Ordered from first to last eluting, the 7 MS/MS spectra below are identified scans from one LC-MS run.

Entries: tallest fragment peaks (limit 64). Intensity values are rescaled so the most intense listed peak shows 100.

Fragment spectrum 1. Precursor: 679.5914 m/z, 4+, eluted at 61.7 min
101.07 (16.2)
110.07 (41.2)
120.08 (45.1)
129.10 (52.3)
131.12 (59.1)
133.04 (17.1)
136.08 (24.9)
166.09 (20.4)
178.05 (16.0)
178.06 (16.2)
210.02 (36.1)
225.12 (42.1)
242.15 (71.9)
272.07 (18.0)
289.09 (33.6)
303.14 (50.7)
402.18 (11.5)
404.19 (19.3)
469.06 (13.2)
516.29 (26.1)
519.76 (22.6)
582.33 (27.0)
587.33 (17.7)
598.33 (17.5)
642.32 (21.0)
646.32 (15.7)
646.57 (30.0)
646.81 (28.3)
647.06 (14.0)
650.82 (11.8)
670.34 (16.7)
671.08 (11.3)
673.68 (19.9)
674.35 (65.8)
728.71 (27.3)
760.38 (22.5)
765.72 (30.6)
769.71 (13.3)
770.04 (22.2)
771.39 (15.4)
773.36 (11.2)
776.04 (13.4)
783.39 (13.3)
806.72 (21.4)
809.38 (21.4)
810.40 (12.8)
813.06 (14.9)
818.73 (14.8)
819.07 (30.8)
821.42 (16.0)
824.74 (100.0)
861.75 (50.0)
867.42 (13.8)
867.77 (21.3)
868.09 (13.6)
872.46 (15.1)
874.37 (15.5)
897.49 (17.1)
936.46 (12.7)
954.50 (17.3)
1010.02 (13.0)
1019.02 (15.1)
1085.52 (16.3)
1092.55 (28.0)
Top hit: IQC[Carbamidomethyl]QFEDLNKRKDTKEIYTHF selected as M+2
Estimated probability: 0.99
Mods: carbamidomethylation on C3
Organism: Homo sapiens
Peak annotations:
m/z 166.09: y1
m/z 303.14: y2
m/z 404.19: y3
m/z 809.38: y6
m/z 519.76: y8^2
m/z 598.33: y14^3
m/z 954.50: y15^2
m/z 1019.02: y16^2
m/z 1092.55: y17^2
m/z 728.71: y17^3
m/z 771.39: y18^3
m/z 824.74: y19^3
m/z 867.42: y20^3
m/z 650.82: y20^4
m/z 242.15: b2
m/z 402.18: b3
m/z 1010.02: y16-18^2
m/z 225.12: b2-17
m/z 101.07: imm. Q
m/z 110.07: imm. H
m/z 120.08: imm. F
m/z 133.04: imm. C(cam)
m/z 136.08: imm. Y

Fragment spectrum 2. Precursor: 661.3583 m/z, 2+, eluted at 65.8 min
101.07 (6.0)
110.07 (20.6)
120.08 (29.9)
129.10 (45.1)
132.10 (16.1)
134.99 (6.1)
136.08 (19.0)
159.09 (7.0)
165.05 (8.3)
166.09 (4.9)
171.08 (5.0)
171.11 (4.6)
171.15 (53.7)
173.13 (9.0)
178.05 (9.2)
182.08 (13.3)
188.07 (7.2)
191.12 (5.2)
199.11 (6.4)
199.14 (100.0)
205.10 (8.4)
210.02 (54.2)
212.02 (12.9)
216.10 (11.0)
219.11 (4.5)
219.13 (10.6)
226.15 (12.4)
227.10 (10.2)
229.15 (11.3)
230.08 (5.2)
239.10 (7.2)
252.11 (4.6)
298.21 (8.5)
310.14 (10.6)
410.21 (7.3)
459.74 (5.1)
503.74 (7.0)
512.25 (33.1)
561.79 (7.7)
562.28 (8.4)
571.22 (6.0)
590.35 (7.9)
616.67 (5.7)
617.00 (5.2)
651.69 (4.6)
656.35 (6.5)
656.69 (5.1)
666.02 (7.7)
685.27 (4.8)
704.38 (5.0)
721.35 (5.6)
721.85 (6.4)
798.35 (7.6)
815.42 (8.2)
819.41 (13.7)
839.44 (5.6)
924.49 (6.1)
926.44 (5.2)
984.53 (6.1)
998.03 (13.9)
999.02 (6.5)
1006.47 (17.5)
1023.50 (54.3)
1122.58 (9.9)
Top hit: VVVPKLNHNDW selected as M+1
Estimated probability: 0.99
Mods: none
Organism: Homo sapiens
Peak annotations:
m/z 205.10: y1
m/z 571.22: y4
m/z 685.27: y5
m/z 798.35: y6
m/z 926.44: y7
m/z 1023.50: y8
m/z 512.25: y8^2
m/z 561.79: y9^2
m/z 199.14: b2
m/z 298.21: b3
m/z 1006.47: y8-17
m/z 503.74: y8-17^2
m/z 171.15: a2
m/z 226.15: int PK
m/z 230.08: int ND
m/z 252.11: int NH
m/z 704.38: int PKLNHN
m/z 110.07: imm. H
m/z 159.09: imm. W
m/z 562.28: y9^2 iso1

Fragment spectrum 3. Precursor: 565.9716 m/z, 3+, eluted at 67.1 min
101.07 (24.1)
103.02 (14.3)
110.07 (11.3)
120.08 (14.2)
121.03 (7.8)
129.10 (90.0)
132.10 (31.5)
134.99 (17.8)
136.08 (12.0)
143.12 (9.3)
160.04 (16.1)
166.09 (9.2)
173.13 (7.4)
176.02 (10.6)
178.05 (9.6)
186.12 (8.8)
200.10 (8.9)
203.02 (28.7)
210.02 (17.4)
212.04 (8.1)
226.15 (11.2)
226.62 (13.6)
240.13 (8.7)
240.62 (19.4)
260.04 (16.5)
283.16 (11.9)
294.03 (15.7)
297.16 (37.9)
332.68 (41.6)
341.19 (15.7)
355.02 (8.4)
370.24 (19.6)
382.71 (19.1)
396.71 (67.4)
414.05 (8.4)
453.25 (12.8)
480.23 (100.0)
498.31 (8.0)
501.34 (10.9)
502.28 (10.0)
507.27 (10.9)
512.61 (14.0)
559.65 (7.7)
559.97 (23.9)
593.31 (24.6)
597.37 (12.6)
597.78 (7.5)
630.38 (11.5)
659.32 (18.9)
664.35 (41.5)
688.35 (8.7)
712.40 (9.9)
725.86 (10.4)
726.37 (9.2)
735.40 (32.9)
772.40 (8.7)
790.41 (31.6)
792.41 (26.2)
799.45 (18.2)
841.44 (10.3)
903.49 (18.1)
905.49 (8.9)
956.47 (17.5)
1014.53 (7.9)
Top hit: DRAHIAQLC[Carbamidomethyl]EKAGLL selected as M+1
Estimated probability: 0.99
Mods: carbamidomethylation on C9
Peak annotations:
m/z 132.10: y1
m/z 501.34: y5
m/z 630.38: y6
m/z 790.41: y7
m/z 903.49: y8
m/z 480.23: b4
m/z 240.62: b4^2
m/z 593.31: b5
m/z 297.16: b5^2
m/z 664.35: b6
m/z 332.68: b6^2
m/z 792.41: b7
m/z 396.71: b7^2
m/z 905.49: b8
m/z 453.25: b8^2
m/z 597.78: b10^2
m/z 725.86: b13^2
m/z 772.40: y7-18
m/z 1014.53: y9-17
m/z 507.27: y9-18^2
m/z 688.35: b12-18^2
m/z 200.10: int AQ
m/z 370.24: int KAGL
m/z 101.07: imm. Q
m/z 110.07: imm. H

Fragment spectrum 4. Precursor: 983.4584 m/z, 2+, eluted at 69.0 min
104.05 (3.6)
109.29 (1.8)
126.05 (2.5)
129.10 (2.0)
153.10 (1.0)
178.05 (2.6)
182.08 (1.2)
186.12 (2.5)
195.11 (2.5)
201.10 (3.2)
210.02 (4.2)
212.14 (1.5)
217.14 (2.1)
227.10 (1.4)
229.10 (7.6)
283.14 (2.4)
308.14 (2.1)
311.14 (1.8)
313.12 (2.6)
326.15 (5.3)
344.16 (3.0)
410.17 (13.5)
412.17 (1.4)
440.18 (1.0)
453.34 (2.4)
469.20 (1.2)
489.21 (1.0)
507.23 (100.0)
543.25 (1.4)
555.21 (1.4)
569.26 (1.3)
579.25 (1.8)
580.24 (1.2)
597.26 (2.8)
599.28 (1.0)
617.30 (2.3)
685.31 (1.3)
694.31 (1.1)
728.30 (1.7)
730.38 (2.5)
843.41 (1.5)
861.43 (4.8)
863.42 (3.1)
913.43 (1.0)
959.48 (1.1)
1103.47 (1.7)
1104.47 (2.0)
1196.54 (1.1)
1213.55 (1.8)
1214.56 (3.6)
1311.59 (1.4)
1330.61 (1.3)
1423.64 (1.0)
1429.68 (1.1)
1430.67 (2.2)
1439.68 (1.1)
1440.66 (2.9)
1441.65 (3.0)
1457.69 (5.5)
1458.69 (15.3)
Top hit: MLGKATQMPEGGQGAPPMY selected as M+2
Estimated probability: 0.85
Lower-ranked matches: MLGKATQMPEGGQ[Deamidated]GAPPMY selected as M+1 (0.05)
The 1 Da shift has two readings: isotope or deamidation.
Mods: none
Organism: Homo sapiens
Peak annotations (best match):
m/z 182.08: y1
m/z 313.12: y2
m/z 410.17: y3
m/z 507.23: y4
m/z 730.38: b7
m/z 861.43: b8
m/z 1457.69: b15
m/z 489.21: y4-18
m/z 843.41: b8-18
m/z 685.31: b14-17^2
m/z 1439.68: b15-18
m/z 1440.66: b15-17
m/z 217.14: a2
m/z 1429.68: a15
m/z 186.12: int GK
m/z 195.11: int PP
m/z 201.10: int MP-28
m/z 227.10: int PE
m/z 229.10: int MP
m/z 326.15: int PPM
m/z 469.20: int PEGGQ
m/z 104.05: imm. M
m/z 1458.69: b15 iso1

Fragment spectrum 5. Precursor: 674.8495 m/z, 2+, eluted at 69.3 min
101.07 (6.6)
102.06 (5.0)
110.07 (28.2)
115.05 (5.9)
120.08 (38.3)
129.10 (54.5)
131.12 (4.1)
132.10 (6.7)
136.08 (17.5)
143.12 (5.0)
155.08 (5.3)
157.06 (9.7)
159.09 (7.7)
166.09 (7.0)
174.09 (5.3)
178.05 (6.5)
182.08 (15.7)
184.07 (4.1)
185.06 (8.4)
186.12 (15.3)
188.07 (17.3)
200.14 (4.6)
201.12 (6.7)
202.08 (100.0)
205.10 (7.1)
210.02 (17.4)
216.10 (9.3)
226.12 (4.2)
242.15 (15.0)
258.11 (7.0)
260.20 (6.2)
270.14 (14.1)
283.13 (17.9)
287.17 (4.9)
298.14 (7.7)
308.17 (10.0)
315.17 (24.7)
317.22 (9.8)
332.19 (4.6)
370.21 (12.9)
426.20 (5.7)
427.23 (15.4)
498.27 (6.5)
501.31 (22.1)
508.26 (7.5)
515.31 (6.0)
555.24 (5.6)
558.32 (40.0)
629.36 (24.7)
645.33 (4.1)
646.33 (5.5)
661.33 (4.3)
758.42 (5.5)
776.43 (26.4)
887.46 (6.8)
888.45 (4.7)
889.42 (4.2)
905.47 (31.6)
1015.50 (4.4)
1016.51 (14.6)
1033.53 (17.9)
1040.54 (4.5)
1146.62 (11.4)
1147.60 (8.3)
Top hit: SNLQEFAGPSGKL selected as M+1
Estimated probability: 0.99
Mods: none
Organism: Homo sapiens
Peak annotations:
m/z 132.10: y1
m/z 260.20: y2
m/z 317.22: y3
m/z 501.31: y5
m/z 558.32: y6
m/z 629.36: y7
m/z 776.43: y8
m/z 905.47: y9
m/z 1033.53: y10
m/z 1146.62: y11
m/z 202.08: b2
m/z 315.17: b3
m/z 758.42: y8-18
m/z 887.46: y9-18
m/z 888.45: y9-17
m/z 1016.51: y10-17
m/z 508.26: y10-18^2
m/z 184.07: b2-18
m/z 185.06: b2-17
m/z 298.14: b3-17
m/z 426.20: b4-17
m/z 555.24: b5-17
m/z 174.09: a2
m/z 287.17: a3
m/z 155.08: int GP
m/z 186.12: int GK
m/z 226.12: int AGP
m/z 242.15: int LQ
m/z 258.11: int QE
m/z 370.21: int PSGK
m/z 101.07: imm. Q
m/z 102.06: imm. E
m/z 120.08: imm. F

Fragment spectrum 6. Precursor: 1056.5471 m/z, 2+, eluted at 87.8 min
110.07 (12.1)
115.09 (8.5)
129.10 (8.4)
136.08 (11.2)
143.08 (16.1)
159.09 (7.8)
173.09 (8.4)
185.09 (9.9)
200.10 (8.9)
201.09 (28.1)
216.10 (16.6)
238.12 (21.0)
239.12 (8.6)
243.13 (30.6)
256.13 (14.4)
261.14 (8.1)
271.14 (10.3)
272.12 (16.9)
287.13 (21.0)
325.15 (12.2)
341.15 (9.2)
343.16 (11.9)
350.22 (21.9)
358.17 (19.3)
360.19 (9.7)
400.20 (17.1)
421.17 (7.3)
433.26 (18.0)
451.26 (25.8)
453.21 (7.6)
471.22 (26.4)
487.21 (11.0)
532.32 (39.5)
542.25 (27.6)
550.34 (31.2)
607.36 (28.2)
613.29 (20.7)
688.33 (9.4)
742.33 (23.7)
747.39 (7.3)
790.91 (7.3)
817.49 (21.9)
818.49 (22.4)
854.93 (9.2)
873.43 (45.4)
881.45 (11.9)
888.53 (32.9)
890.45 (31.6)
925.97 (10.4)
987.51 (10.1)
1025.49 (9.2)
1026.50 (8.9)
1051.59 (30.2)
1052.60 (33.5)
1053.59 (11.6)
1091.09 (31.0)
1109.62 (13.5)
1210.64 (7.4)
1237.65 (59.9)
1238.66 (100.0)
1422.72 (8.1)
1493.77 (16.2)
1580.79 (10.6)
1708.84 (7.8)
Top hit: VIHTVGPIAYGEPSASQAAEL selected as M+2
Estimated probability: 0.85
Mods: none
Organism: Homo sapiens
Peak annotations:
m/z 261.14: y2
m/z 873.43: y9
m/z 350.22: b3
m/z 451.26: b4
m/z 550.34: b5
m/z 607.36: b6
m/z 817.49: b8
m/z 888.53: b9
m/z 1051.59: b10
m/z 1237.65: b12
m/z 243.13: y2-18
m/z 433.26: b4-18
m/z 532.32: b5-18
m/z 881.45: b18-17^2
m/z 238.12: int PSA-18
m/z 256.13: int PSA
m/z 271.14: int QAA
m/z 272.12: int AAE
m/z 287.13: int ASQ
m/z 343.16: int PSAS
m/z 358.17: int ASQA
m/z 421.17: int AYGE
m/z 471.22: int PSASQ
m/z 542.25: int PSASQA
m/z 110.07: imm. H
m/z 136.08: imm. Y
m/z 818.49: b8 iso1
m/z 1052.60: b10 iso1
m/z 1238.66: b12 iso1

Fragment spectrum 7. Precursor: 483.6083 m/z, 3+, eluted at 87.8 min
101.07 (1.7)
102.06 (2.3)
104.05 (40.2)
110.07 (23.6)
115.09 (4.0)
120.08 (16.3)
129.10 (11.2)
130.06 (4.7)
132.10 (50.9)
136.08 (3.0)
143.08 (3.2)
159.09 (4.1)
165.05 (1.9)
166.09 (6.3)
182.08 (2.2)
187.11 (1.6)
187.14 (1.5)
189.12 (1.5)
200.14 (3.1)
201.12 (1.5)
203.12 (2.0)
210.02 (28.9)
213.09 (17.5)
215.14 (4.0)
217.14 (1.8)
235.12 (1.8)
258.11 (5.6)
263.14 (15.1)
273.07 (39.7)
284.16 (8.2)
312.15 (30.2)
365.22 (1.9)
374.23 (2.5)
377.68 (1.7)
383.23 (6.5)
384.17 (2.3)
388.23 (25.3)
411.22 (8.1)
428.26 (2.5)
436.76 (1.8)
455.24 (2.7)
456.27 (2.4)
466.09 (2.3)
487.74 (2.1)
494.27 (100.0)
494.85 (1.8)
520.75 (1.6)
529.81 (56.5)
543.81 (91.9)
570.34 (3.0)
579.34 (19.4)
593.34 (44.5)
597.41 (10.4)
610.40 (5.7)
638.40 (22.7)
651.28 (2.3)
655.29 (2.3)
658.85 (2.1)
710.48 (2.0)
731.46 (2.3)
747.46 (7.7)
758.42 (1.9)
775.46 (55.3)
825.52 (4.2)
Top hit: RLASPIHPDVVML selected as M+1
Estimated probability: 0.99
Mods: none
Organism: Homo sapiens
Peak annotations:
m/z 132.10: y1
m/z 263.14: y2
m/z 428.26: b4
m/z 638.40: b6
m/z 775.46: b7
m/z 388.23: b7^2
m/z 436.76: b8^2
m/z 494.27: b9^2
m/z 543.81: b10^2
m/z 593.34: b11^2
m/z 658.85: b12^2
m/z 610.40: a6
m/z 747.46: a7
m/z 213.09: int PD
m/z 235.12: int HP
m/z 312.15: int PDV
m/z 411.22: int PDVV
m/z 104.05: imm. M
m/z 110.07: imm. H

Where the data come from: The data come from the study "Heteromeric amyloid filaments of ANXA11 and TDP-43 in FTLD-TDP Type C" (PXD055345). The biological material was derived from Homo sapiens. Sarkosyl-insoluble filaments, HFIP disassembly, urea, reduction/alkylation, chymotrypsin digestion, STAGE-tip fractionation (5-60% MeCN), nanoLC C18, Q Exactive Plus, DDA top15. Conditions of this sample: material: prefrontal cortex, sarkosyl-insoluble filament extract; clinical group: FTLD-TDP type C; extract: sarkosyl-insoluble, chymotrypsin digest; fraction: 4. Digested with chymotrypsin. Instrument used: Q Exactive Plus. Fragmentation used: HCD.